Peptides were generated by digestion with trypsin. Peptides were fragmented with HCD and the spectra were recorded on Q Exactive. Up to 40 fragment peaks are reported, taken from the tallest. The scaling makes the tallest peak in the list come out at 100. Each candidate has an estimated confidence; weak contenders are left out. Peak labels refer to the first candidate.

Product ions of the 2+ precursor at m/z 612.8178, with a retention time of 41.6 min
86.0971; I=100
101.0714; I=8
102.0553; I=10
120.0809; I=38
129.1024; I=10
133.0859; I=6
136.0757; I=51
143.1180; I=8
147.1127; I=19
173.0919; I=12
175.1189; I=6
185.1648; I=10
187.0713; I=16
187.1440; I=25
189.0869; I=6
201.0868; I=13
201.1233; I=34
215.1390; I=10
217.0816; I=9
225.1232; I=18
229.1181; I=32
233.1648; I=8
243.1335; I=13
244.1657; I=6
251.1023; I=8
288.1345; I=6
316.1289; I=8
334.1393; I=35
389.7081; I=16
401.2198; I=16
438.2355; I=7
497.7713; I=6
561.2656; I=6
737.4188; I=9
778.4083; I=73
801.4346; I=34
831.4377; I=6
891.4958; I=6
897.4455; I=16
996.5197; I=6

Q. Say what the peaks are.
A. {"y1": 147.1127, "y3": 438.2355, "y6": 737.4188, "y7": 897.4455, "y8": 996.5197, "b2": 229.1181, "y1-18": 129.1024, "a2": 201.1233, "Imm-L/I": 86.0971, "Imm-Q": 101.0714, "Imm-Y": 136.0757}

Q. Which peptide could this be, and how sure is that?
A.
1. DLVC(cam)SIVYQK, probable, 90%

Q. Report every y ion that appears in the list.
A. y1, y3, y6, y7 and y8.

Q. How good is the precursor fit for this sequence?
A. -0.8 ppm, based on a calculated m/z of 612.8183.

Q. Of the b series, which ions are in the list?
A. b2.

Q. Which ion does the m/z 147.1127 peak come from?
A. The ion y1 accounts for m/z 147.1127: the last residue (K), charge 1+.